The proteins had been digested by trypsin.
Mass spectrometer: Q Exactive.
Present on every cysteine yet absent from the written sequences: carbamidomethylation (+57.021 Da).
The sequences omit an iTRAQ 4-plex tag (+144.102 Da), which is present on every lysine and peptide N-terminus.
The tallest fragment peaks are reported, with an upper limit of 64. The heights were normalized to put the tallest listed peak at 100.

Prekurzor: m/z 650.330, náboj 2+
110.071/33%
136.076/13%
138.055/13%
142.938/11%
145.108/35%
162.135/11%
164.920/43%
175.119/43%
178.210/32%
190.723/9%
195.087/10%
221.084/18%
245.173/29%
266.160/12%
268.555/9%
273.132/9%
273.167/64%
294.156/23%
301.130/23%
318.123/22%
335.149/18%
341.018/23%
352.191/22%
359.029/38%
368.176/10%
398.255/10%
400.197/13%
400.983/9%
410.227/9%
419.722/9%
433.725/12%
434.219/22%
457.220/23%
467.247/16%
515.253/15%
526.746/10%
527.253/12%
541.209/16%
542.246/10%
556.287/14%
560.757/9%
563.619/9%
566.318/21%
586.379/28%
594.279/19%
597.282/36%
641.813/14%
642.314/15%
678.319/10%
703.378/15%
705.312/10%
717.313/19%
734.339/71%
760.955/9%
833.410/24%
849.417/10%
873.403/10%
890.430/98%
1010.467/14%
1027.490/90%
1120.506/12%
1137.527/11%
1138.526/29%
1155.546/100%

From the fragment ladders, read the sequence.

The 2+ precursor ion, m/z 650.330, has neutral mass 1298.645 Da.

y ladder (C-terminus first), start = water + proton (19.018):
y1 175.119: +156.101 = R
y2 335.149: +160.030 = C(+57.02)
y3 434.219: +99.070 = V
y4 597.282: +163.063 = Y
y5 734.339: +137.057 = H
y6 833.410: +99.071 = V
y7 890.430: +57.020 = G
y8 1027.490: +137.060 = H
What remains between the final y ion and the whole peptide (MH+)? 272.16 = Q with the terminal +144.10

b series, N-terminal end first, starting from the mass of a proton (1.007):
b1 273.167: +272.160 = Q with the terminal +144.10
b2 410.227: +137.060 = H
b3 467.247: +57.020 = G
b4 566.318: +99.071 = V
b5 703.378: +137.060 = H

The spectrum is assigned to QHGVHYVCR, calculated mass 1298.642 Da.

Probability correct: 99%
Peaks accounted for: 175.12 [y1], 335.15 [y2], 434.22 [y3], 597.28 [y4], 734.34 [y5], 833.41 [y6], 890.43 [y7], 1027.49 [y8], 273.17 [b1], 410.23 [b2], 467.25 [b3], 566.32 [b4], 703.38 [b5], 352.19 [b5^2], 433.73 [b6^2], 318.12 [y2-NH3], 717.31 [y5-NH3], 873.40 [y7-NH3], 1010.47 [y8-NH3], 849.42 [b6-NH3], 245.17 [a1], 641.81 [parent-NH3^2], 195.09 [internal-HG], 294.16 [internal-HGV], 301.13 [internal-HY], 400.20 [internal-VHY], 457.22 [internal-GVHY], 110.07 [H immonium], 136.08 [Y immonium], 145.11 [intact tag], 642.31 [parent-NH3^2 isotope]